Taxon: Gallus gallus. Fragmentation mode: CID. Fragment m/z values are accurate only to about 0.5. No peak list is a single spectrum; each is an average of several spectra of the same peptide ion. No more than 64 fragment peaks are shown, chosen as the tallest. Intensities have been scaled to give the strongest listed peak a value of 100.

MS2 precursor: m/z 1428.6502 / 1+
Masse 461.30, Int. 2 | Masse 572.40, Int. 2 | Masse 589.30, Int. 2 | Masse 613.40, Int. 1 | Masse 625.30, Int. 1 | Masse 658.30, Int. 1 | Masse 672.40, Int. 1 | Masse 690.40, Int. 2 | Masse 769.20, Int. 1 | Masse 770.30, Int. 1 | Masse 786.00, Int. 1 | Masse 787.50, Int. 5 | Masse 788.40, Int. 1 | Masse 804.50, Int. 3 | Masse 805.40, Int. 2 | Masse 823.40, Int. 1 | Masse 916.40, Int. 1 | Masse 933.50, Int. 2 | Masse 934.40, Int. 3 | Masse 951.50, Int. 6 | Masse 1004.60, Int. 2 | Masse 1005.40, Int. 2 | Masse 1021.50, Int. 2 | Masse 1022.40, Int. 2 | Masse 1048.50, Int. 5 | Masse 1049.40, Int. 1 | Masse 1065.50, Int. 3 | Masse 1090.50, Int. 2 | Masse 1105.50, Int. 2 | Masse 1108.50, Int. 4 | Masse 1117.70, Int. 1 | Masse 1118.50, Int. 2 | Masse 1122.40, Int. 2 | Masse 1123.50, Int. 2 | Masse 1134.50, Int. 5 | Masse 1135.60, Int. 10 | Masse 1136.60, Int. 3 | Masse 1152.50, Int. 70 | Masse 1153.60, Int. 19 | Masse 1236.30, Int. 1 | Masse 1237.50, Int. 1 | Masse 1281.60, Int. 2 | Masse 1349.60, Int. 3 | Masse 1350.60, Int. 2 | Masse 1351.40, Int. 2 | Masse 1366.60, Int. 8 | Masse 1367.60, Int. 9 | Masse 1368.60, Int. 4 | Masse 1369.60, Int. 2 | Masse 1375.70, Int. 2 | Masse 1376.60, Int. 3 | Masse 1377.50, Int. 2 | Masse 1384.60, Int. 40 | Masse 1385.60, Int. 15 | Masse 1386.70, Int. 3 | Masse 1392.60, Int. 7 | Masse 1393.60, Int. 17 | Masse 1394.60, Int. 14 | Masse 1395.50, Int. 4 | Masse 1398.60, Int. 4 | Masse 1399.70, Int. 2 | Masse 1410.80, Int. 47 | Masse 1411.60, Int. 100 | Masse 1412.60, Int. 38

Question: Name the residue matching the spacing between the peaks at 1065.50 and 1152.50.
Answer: Spacing 87.00 -> serine (S), residue mass 87.03.

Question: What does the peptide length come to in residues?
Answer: Residue count: 12.

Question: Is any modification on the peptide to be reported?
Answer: No modification to report.

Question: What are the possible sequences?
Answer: FESNFNTQATNR
How sure: 0.99

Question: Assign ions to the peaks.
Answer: y6 = 690.40, y9 = 1065.50, y10-17 = 1135.60, y10-17+i = 1136.60, y10 = 1152.50, y10+i = 1153.60, prec-18 = 1410.80, prec-17 = 1411.60